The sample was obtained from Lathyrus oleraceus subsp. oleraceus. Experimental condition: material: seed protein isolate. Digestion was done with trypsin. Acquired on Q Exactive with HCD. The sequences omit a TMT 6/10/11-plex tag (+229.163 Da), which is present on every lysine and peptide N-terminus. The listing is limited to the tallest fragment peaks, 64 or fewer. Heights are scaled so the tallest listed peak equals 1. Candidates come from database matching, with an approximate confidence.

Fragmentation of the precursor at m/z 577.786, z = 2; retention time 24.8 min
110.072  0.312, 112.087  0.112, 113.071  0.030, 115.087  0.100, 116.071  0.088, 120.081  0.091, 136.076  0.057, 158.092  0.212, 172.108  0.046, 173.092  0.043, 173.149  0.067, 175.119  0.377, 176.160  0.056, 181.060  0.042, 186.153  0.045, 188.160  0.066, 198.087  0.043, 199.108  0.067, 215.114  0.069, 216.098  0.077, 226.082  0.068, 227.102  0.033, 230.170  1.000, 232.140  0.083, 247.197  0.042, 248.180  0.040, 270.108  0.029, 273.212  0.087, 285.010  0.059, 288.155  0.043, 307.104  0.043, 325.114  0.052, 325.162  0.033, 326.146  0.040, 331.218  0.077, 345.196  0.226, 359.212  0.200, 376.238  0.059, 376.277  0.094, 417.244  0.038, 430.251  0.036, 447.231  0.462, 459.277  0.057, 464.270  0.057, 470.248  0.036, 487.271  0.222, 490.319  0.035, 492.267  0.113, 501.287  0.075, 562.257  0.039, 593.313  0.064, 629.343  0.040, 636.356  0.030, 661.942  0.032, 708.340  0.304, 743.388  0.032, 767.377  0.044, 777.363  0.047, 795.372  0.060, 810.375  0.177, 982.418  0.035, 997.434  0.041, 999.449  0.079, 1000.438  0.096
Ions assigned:
  112.087 immonium R-NH3
  120.081 immonium F
  158.092 y1-NH3
  175.119 y1
  215.114 y2-NH3
  230.170 cleaved tag
  232.140 y2
  345.196 b1
  447.231 y4
  464.270 a2
  492.267 b2
  562.257 y5
  593.313 b3
  708.340 b4
  767.377 a5
  777.363 b5-H2O
  795.372 b5
  810.375 y7
Best match: DFTDSQGR - 0.99
Modified residues: only the fixed ones | Calculated mass: 1153.5567 Da | Intensity explained: 54% | Backbone bonds with an ion: 7 of 7 | Source protein: Imidazole glycerol phosphate synthase hisHF (KIW84_054929, A0A9D4WXC4) | Position in protein: 367-374